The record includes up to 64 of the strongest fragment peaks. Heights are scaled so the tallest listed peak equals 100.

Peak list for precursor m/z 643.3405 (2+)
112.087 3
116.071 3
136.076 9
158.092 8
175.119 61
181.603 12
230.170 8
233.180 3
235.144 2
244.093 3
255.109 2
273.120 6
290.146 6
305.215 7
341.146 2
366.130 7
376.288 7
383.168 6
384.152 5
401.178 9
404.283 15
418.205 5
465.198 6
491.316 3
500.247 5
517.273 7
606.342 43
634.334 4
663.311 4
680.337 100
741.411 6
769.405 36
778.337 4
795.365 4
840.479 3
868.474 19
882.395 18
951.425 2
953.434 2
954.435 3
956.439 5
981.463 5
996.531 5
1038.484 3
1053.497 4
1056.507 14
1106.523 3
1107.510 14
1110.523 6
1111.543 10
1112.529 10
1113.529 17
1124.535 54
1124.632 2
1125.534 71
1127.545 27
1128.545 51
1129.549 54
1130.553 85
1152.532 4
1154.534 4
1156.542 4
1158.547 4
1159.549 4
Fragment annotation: y5 680.337, y1 175.119, b3 606.342, b4 769.405, b5 868.474, y7 882.395, b1 404.283, y3-NH3 401.178, imm. Y 136.076, y1-NH3 158.092, a1 376.288, cleaved tag 305.215, internal SDY 366.130, y4 517.273, a4 741.411, y2 290.146, internal SDYV 465.198, y2-NH3 273.120, y3 418.205, b6 996.531, y4-NH3 500.247, y6-NH3 778.337, y6 795.365, prec-H2O 2+ 634.334, y5-NH3 663.311, b2 491.316, a5 840.479, internal QD 244.093, imm. R-NH3 112.087
Match: (tmtpro)-VSDYVQDR - secure
Modifications: a TMTpro tag on the N-terminus
Formula: C49[13C]7H89N13[15N]2O19
Explained intensity: 45%
Stretches of unproven order: none

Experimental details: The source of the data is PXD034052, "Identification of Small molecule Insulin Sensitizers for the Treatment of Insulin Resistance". Sampled organism(s): Mus musculus. Sample details: multiplex: pooled TMTpro-16plex channels of mixed experimental conditions. Enzyme used for proteolysis: trypsin. The instrument in this experiment was Orbitrap Eclipse; ions were fragmented by HCD.